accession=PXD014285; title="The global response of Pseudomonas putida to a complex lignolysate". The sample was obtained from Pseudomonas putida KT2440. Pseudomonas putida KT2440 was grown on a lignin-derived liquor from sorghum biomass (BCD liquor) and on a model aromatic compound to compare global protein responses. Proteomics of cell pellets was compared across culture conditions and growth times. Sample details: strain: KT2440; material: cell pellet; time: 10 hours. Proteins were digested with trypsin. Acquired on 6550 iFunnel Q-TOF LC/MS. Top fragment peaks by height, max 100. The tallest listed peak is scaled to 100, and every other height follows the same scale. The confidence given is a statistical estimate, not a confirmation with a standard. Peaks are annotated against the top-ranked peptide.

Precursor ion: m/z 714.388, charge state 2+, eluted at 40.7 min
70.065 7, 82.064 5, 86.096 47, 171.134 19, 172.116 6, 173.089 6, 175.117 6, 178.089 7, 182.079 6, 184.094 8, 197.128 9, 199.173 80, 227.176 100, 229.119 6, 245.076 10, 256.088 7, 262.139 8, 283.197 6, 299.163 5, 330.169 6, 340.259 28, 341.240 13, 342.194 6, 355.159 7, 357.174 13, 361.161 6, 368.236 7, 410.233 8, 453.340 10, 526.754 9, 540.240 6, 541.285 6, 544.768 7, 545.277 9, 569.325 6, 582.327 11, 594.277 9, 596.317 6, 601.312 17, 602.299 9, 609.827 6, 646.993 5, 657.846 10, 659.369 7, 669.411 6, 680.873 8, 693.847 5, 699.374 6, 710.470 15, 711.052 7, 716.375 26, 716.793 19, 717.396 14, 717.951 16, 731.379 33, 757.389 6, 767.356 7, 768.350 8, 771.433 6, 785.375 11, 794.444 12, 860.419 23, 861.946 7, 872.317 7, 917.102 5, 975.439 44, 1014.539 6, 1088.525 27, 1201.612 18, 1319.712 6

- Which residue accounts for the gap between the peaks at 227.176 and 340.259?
  Gap of 113.083 observed, consistent with residue mass 113.084 for leucine or isoleucine (L/I).

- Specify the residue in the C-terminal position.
  It is lysine (K).

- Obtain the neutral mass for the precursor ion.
  Taking the proton mass 1.00728 off the m/z and then multiplying by 2 gives 1426.761 Da.

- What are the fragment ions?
  227.176	b2
86.096	imm(L/I)
975.439	y9
731.379	y7
340.259	b3
1088.525	y10
860.419	y8
1201.612	y11
601.312	y11^2
357.174	internal GALD
245.076	internal DE
657.846	y12^2
453.340	b4
262.139	y2
70.065	imm(P)
544.768	y10^2
229.119	internal LD

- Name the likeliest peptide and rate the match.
  LLLLDEPMGALDK - 99%

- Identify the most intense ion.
  You are looking at b2 at m/z 227.176, which corresponds to the first 2 residues (LL), charge 1+.

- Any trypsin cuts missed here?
  No, none.

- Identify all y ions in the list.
  y2, y7, y8, y9, y10, y11 and y12.

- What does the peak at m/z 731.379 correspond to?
  At m/z 731.379: y7, corresponding to the last 7 residues (PMGALDK), charge 1+.